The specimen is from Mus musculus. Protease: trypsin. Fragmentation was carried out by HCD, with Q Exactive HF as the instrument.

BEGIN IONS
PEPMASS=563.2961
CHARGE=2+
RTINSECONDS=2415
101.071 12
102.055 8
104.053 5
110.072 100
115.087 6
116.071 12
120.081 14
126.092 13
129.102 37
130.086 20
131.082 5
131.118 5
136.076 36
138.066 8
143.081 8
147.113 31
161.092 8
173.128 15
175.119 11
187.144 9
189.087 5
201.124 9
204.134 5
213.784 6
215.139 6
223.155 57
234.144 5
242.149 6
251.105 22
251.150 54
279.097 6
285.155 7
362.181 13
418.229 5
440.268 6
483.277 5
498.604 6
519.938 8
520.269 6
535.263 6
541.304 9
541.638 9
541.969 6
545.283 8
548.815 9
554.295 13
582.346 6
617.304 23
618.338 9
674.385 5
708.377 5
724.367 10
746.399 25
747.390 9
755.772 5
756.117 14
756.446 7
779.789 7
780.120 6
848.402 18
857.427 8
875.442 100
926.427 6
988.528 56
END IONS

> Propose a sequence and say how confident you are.
  HLEQCVQLR: 99%

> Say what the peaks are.
101.071 Q immonium
102.055 E immonium
110.072 H immonium
175.119 y1+
223.155 a2+
242.149 internal-QL
251.150 b2+
362.181 b3-H2O+
554.295 precursor-H2O++
618.338 y5+
746.399 y6+
857.427 y7-H2O+
875.442 y7+
988.528 y8+

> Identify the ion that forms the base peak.
m/z 875.442 is labelled y7+, which refers to the last 7 residues (EQCVQLR), charge 1+.

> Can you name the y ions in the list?
y1, y5, y6, y7 and y8.

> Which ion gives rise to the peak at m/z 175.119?
m/z 175.119 is assigned as y1+, that is, the last residue (R), charge 1+.